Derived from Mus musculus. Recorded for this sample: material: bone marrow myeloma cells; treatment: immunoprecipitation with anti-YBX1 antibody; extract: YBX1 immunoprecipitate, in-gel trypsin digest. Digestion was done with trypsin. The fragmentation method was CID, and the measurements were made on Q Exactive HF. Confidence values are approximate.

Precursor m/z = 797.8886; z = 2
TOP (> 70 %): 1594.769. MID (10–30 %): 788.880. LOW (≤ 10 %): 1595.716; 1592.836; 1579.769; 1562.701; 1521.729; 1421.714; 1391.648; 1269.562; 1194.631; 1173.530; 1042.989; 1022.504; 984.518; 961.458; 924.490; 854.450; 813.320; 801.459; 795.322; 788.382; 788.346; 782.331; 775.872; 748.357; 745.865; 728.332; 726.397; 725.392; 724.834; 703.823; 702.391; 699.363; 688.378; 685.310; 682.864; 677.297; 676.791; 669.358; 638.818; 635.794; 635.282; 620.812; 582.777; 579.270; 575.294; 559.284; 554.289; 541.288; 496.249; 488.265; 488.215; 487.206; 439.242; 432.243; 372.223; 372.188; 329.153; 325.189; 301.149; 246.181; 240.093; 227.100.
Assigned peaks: 301.15 b(2) | 372.19 b(3) | 487.21 b(4) | 575.29 y(5) | 579.27 b(9)++ | 638.82 y(11)-H2O++ | 688.38 y(6) | 724.83 b(12)++ | 788.88 parent-H2O++ | 801.46 y(7) | 1391.65 b(11) | 1594.77 parent
Sequence: DK[Carbamidomethyl]ADFC[Carbamidomethyl]IIHYAGK (0.45); alternatively D[Carbamidomethyl]KADFC[Carbamidomethyl]IIHYAGK (0.15); alternatively [Carbamidomethyl]-DKADFC[Carbamidomethyl]IIHYAGK (0.10)
These differ only in where the modification sits.